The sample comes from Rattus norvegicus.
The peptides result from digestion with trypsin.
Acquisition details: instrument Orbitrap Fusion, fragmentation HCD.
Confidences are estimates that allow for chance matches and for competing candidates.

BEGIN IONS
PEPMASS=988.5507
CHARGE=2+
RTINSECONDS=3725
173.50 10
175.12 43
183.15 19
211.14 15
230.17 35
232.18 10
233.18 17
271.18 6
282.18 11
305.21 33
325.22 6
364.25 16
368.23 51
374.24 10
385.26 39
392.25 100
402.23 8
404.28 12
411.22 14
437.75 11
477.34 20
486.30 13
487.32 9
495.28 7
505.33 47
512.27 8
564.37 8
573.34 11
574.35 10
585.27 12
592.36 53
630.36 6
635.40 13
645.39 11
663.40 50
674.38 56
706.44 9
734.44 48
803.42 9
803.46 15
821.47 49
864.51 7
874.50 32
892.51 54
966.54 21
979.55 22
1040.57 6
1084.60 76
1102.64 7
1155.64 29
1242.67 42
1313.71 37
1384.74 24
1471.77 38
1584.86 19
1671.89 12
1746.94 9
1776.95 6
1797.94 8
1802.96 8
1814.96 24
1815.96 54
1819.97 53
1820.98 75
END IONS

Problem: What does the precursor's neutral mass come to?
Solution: The calculation (m/z − 1.00728) × 2 returns 1975.087 Da.

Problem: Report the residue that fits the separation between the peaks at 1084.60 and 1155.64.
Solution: Delta = 71.04; match: alanine (A) (residue mass 71.04).

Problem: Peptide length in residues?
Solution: 17 residues long.

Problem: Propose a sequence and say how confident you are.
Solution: [TMTpro]-SLSAASAPLAETSTPLR
Assignment confidence: 0.99

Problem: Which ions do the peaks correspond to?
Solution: y1 = 175.12; int. PL-CO = 183.15; int. PL = 211.14; y2-NH3 = 271.18; int. APL = 282.18; whole tag = 305.21; a1 = 364.25; y3-NH3 = 368.23; y3 = 385.26; b1 = 392.25; int. PLAE = 411.22; a2 = 477.34; y4 = 486.30; b2-H2O = 487.32; b2 = 505.33; int. PLAET = 512.27; a3 = 564.37; y5 = 573.34; b3-H2O = 574.35; b3 = 592.36; a4 = 635.40; b4-H2O = 645.39; b4 = 663.40; y6 = 674.38; a5 = 706.44; b5 = 734.44; y7 = 803.42; b6-H2O = 803.46; b6 = 821.47; a7 = 864.51; b7-H2O = 874.50; b7 = 892.51; precursor-H2O 2+ = 979.55; y10 = 1084.60; b9 = 1102.64; y11 = 1155.64; y12 = 1242.67; y13 = 1313.71; y14 = 1384.74; y15 = 1471.77; y16 = 1584.86

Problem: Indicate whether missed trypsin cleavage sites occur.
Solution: No site was missed.

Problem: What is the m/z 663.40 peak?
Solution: That peak, m/z 663.40, is b4: the first 4 residues (SLSA), charge 1+.

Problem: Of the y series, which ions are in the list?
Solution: y1, y3, y4, y5, y6, y7, y10, y11, y12, y13, y14, y15 and y16.

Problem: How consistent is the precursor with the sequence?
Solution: The m/z calculates to 988.5528, so the error is -2.1 ppm.